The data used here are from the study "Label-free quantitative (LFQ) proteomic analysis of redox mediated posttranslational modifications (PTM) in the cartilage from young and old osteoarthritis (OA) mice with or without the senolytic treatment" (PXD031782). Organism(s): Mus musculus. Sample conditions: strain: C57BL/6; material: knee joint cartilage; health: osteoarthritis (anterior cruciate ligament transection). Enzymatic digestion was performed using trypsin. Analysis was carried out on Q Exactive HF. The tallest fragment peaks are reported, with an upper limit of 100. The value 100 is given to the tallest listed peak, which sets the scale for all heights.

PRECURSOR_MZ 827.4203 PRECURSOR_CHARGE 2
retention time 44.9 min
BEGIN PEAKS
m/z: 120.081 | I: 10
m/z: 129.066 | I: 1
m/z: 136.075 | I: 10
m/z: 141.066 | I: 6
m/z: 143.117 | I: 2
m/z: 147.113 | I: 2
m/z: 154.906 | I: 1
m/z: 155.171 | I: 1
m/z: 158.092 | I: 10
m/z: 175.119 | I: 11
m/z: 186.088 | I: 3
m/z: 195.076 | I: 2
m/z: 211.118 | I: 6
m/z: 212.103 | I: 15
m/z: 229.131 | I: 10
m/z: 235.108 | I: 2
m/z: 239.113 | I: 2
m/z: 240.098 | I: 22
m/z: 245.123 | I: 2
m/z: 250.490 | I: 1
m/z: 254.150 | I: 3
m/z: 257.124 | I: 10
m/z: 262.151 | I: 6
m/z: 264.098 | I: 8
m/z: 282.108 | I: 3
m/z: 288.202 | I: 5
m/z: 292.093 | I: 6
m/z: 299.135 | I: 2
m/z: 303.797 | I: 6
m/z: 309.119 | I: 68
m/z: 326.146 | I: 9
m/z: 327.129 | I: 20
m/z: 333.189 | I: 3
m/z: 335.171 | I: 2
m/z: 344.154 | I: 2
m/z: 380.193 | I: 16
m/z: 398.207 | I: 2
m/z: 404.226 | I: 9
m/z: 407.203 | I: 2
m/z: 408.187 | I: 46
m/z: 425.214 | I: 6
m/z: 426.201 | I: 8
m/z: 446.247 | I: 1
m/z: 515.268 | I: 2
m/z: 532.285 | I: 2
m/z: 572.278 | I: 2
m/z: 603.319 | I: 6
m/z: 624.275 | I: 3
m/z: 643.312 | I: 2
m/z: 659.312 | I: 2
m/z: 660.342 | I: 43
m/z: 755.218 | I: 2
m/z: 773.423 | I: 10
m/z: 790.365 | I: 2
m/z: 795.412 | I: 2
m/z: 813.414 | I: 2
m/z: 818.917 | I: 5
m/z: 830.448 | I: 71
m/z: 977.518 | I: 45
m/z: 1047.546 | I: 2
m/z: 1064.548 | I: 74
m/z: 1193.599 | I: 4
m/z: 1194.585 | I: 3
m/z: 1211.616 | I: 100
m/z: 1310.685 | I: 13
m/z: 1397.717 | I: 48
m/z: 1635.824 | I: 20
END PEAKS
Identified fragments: y1 +R 175.119, y2 +S 262.151, y3 +A 333.189, y4 +A 404.226, y5 +Q 532.285, y6 +A 603.319, y7 +G 660.342, y8 +L 773.423, y9 +G 830.448, y10 +F 977.518, y11 +S 1064.548, y12 +F 1211.616, y13 +V 1310.685, y14 +S 1397.717, b1 +[Carbamidomethyl]-Q 186.088, b2 +A 257.124, b3 +S 344.154, y2-NH3 245.123, y7-NH3 643.312, y9-NH3 813.414, y12-H2O 1193.599, y12-NH3 1194.585, b2-H2O 239.113, b2-NH3 240.098, b3-H2O 326.146, b3-NH3 327.129, b4-H2O 425.214, b4-NH3 426.201, b5-H2O 572.278, b6-H2O 659.312, a1 158.092, a2 229.131, internal GA 129.066, internal FS 235.108, F immonium 120.081
Sequence: [Carbamidomethyl]-QASVFSFGLGAQAASR
Est. probability: 0.50